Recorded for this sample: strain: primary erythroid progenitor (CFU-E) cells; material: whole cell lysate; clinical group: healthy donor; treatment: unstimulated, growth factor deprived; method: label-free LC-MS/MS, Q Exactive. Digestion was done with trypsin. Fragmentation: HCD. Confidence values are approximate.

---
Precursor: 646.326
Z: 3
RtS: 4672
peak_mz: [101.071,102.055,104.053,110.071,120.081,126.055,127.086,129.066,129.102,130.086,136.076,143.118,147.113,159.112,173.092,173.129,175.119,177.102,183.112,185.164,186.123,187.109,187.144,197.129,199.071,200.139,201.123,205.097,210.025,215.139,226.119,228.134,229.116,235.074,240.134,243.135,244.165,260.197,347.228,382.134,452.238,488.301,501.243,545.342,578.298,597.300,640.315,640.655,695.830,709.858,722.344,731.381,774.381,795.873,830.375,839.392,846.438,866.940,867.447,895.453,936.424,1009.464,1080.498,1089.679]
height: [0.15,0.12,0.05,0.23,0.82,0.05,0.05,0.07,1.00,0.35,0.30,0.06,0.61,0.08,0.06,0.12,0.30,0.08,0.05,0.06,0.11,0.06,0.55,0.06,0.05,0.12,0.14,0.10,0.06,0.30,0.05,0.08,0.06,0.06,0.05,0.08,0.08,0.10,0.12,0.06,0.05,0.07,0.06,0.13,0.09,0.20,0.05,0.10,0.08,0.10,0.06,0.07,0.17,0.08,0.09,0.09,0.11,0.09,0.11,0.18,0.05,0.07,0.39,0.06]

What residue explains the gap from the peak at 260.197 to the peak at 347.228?
Gap 87.031: serine (S), residue mass 87.032.

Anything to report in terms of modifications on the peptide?
No.

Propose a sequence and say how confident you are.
{"FGGKELRDEEQTAESIK": 0.99}

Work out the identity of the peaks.
immonium Q	101.071
immonium E	102.055
immonium F	120.081
y1-H2O	129.102
y1-NH3	130.086
y1	147.113
a2	177.102
b2	205.097
y2	260.197
y3	347.228
b8++	452.238
b5-H2O	501.243
y15+++	578.298
y16+++	597.300
parent-H2O+++	640.315
parent-NH3+++	640.655
b12++	695.830
y12++	709.858
b13-H2O++	722.344
y13++	774.381
b14++	795.873
b15++	839.392
y15++	866.940
y15++ isotope	867.447
y16++	895.453